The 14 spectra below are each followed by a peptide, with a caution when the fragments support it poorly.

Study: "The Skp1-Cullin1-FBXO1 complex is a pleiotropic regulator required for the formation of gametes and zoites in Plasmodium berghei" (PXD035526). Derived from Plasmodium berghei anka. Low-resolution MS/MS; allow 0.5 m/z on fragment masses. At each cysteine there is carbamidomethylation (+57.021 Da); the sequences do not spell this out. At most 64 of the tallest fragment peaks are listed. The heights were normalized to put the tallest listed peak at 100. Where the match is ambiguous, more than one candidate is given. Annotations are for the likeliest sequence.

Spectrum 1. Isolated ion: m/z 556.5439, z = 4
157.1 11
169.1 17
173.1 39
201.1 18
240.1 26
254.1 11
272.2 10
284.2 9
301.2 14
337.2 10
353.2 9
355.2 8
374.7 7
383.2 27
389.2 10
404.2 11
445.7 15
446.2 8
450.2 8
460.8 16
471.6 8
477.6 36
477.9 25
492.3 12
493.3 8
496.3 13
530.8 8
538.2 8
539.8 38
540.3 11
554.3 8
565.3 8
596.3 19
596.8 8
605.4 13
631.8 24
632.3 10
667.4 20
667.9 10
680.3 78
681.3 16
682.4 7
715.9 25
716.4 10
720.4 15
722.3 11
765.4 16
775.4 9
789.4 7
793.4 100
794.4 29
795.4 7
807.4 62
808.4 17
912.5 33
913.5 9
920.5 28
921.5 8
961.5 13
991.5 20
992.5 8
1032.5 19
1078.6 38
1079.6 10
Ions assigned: nothing assigned
Interpretation: unknown

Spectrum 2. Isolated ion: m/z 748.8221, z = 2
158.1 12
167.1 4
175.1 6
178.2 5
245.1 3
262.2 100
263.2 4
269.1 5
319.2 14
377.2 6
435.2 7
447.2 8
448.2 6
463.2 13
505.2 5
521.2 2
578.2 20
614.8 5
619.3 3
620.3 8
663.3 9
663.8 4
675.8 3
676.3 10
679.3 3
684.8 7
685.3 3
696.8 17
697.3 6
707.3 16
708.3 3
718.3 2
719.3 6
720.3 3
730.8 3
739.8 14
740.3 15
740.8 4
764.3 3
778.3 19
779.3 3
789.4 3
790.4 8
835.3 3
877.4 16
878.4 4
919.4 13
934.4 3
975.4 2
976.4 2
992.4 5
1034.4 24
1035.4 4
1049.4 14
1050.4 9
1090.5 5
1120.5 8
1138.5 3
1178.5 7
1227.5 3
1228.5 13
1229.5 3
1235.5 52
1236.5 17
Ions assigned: 175.1 [y1 +R] | 262.2 [y2 +S] | 319.2 [y3 +G] | 448.2 [y4 +Q[Deamidated]] | 505.2 [y5 +G] | 578.2 [y11²⁺] | 992.4 [b9] | 1049.4 [b10 +G] | 1178.5 [b11 +Q[Deamidated]] | 1235.5 [b12 +G] | 158.1 [y1-NH3] | 245.1 [y2-NH3] | 269.1 [b2-NH3] | 521.2 [b5-H2O] | 975.4 [b9-NH3] | 739.8 [prec-H2O²⁺] | 1050.4 [b10 13C] | 1236.5 [b12 13C]
Interpretation: REGPVSNT[Phospho]AGQ[Deamidated]GSR [70%]; else REGPVS[Phospho]NTAGQ[Deamidated]GSR [25%]
The site of the modification is ambiguous.

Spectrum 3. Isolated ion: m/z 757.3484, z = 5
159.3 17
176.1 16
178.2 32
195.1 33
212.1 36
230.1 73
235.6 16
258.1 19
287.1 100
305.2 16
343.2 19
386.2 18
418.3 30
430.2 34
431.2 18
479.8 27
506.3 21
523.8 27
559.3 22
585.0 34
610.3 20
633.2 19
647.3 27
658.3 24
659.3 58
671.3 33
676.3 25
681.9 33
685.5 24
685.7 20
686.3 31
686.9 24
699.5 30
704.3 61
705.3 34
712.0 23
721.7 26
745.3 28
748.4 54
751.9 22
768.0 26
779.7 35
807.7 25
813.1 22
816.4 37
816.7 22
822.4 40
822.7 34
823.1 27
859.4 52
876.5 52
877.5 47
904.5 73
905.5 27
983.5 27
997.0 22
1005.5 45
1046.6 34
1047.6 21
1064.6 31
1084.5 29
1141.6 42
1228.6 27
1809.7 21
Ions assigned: nothing assigned
Interpretation: no reliable match

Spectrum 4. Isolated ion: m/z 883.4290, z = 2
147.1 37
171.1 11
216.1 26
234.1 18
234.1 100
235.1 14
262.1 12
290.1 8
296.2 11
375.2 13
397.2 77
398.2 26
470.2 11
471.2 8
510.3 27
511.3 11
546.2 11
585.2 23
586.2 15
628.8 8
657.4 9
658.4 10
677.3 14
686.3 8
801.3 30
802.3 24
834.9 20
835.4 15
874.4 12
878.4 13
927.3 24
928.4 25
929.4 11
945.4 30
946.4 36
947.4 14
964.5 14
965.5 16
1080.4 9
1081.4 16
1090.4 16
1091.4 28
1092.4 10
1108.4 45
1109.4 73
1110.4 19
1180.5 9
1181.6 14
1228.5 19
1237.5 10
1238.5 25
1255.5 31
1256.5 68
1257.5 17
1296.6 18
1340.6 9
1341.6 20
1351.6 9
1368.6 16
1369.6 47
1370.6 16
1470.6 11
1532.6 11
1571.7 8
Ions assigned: 147.1 [y1 +K] | 262.1 [y2 +D] | 375.2 [y3 +I] | 585.2 [y5 +PI] | 1180.5 [b10] | 470.2 [y4-H2O] | 397.2 [b4-H3PO4] | 510.3 [b5-H3PO4] | 398.2 [b4-H3PO4 13C] | 511.3 [b5-H3PO4 13C]
Interpretation: S[Phospho]GNRINEEISPIIDK isolated at M+1 [50%]; else S[Phospho]GN[Deamidated]RINEEISPIIDK [25%]; else S[Phospho]GNRIN[Deamidated]EEISPIIDK [10%]; else SGNRIN[Deamidated]EEIS[Phospho]PIIDK [5%]

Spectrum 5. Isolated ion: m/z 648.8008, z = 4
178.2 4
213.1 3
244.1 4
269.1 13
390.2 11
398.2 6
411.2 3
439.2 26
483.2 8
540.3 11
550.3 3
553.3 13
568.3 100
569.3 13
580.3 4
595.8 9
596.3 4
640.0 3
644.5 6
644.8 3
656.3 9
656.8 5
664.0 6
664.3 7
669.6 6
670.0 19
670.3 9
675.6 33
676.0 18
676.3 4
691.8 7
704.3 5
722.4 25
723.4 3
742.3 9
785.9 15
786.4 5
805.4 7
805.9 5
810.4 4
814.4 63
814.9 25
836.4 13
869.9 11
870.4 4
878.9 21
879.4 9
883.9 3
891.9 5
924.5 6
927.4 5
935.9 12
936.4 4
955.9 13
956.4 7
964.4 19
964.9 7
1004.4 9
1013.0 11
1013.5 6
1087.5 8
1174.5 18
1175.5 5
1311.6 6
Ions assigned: nothing assigned
Interpretation: unidentified

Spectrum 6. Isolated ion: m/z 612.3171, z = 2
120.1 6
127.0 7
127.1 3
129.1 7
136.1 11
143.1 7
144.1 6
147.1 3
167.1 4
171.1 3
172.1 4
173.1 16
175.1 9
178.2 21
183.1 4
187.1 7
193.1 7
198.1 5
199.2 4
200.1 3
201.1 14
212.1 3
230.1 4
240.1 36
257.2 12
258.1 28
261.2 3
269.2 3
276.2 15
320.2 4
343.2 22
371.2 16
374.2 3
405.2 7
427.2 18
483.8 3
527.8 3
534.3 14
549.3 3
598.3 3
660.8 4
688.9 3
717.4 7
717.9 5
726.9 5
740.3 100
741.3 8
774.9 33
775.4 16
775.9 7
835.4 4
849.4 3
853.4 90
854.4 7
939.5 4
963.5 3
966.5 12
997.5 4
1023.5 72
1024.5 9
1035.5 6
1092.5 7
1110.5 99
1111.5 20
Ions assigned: 147.1 [y1 +K] | 427.2 [y3 +S[Phospho]L] | 740.3 [y6 +AEI] | 853.4 [y7 +I] | 1110.5 [y9 +Q[Deamidated]Q] | 371.2 [b3 +IQ[Deamidated]Q] | 129.1 [y1-H2O] | 835.4 [y7-H2O] | 963.5 [y8-H2O] | 1092.5 [y9-H2O] | 343.2 [a3] | 741.3 [y6 13C] | 854.4 [y7 13C] | 1111.5 [y9 13C]
Interpretation: IQ[Deamidated]QIAEIS[Phospho]LK [90%]

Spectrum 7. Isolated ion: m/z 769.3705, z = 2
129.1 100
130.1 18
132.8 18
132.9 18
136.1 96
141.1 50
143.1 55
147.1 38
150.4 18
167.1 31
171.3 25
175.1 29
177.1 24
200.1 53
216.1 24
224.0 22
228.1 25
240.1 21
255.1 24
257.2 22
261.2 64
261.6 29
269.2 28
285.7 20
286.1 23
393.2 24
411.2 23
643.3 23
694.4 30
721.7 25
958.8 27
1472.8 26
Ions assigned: nothing assigned
Interpretation: no peptide assigned

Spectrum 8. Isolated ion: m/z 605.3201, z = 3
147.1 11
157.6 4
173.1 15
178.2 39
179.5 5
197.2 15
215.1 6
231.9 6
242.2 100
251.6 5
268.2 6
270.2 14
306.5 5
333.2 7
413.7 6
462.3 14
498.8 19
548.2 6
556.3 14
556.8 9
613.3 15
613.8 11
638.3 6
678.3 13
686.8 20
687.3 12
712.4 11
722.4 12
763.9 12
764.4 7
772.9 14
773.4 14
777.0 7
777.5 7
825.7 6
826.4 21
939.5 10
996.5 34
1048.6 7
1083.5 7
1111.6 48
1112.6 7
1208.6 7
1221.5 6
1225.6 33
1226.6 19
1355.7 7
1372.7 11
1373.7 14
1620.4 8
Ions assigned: 147.1 [y1 +K] | 178.2 [b3²⁺ +ILK] | 242.2 [b4²⁺ +Q] | 1111.6 [b9] | 556.3 [b9²⁺] | 1225.6 [b10 +N] | 613.3 [b10²⁺] | 777.0 [b13²⁺ +ILT] | 1208.6 [b10-NH3] | 825.7 [b14-H2O²⁺] | 1112.6 [b9 13C] | 1226.6 [b10 13C]
Interpretation: ILKQS[Phospho]TVFNNILTN[Deamidated]K [25%]; else ILKQS[Phospho]TVFN[Deamidated]NILTNK [10%]; else ILKQST[Phospho]VFNN[Deamidated]ILTNK [10%]; else ILKQS[Phospho]TVFNN[Deamidated]ILTNK [5%]
The site of the modification is ambiguous.

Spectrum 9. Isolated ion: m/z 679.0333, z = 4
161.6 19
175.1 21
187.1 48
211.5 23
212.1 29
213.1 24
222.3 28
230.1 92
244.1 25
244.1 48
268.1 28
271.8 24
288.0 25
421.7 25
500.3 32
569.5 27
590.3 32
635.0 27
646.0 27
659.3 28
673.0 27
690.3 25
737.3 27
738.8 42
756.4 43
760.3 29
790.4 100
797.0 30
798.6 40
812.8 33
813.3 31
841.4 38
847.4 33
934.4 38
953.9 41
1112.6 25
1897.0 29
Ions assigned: nothing assigned
Interpretation: no peptide assigned

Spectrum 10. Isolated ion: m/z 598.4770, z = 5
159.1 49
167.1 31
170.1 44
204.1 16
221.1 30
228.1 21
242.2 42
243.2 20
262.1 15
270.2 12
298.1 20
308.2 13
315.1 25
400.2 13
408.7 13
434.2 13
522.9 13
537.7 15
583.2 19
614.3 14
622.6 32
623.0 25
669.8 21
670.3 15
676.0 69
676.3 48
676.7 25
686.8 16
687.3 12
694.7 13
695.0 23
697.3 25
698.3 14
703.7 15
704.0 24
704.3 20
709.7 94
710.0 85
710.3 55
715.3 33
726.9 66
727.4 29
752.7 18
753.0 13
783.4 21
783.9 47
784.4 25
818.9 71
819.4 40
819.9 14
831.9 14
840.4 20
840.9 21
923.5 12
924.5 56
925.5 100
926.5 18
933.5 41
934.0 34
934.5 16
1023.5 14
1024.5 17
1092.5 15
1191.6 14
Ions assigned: nothing assigned
Interpretation: no confident match

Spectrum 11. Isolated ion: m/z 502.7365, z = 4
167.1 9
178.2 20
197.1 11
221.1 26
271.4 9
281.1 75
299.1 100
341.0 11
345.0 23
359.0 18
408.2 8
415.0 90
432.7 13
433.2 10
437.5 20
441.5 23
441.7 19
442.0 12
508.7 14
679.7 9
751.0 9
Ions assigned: nothing assigned
Interpretation: unknown

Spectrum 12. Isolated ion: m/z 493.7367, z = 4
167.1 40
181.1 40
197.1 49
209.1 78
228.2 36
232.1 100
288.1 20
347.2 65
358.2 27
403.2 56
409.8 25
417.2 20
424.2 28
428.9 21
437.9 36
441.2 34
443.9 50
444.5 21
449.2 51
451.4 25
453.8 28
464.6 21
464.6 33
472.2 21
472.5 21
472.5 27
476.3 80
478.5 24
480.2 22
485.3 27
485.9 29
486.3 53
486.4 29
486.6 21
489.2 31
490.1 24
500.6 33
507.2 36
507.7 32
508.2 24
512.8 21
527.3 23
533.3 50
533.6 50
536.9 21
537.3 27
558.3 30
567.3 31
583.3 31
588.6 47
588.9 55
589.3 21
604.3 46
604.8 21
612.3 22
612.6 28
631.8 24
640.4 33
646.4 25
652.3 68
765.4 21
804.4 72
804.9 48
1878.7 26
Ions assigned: 232.1 [y2 +GR] | 347.2 [y3 +N[Deamidated]] | 476.3 [y4 +Q[Deamidated]] | 589.3 [y5 +L] | 403.2 [y7²⁺ +ES] | 588.9 [y10²⁺ +KNE] | 197.1 [b2-H3PO4] | 424.2 [b3-H2O] | 537.3 [b4-H2O] | 804.4 [b13-H2O²⁺] | 527.3 [a4] | 489.2 [prec-H2O⁴⁺]
Interpretation: IT[Phospho]FILQKNEESLQ[Deamidated]N[Deamidated]GR [90%]

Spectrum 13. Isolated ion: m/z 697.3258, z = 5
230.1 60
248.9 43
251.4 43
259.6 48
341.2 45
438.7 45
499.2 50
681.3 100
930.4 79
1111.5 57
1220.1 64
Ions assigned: nothing assigned
Interpretation: unknown

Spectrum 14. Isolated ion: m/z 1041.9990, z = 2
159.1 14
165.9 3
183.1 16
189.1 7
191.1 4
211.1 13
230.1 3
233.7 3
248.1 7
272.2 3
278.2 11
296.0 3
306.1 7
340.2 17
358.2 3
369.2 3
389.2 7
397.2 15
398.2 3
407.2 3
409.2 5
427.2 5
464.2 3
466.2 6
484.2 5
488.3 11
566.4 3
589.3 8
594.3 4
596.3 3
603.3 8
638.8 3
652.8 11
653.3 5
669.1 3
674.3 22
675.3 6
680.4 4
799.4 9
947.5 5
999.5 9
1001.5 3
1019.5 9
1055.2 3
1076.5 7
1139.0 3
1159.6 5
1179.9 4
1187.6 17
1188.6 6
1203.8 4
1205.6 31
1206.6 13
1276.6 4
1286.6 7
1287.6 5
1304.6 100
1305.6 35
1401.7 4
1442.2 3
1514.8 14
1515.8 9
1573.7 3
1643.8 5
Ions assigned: nothing assigned
Interpretation: unidentified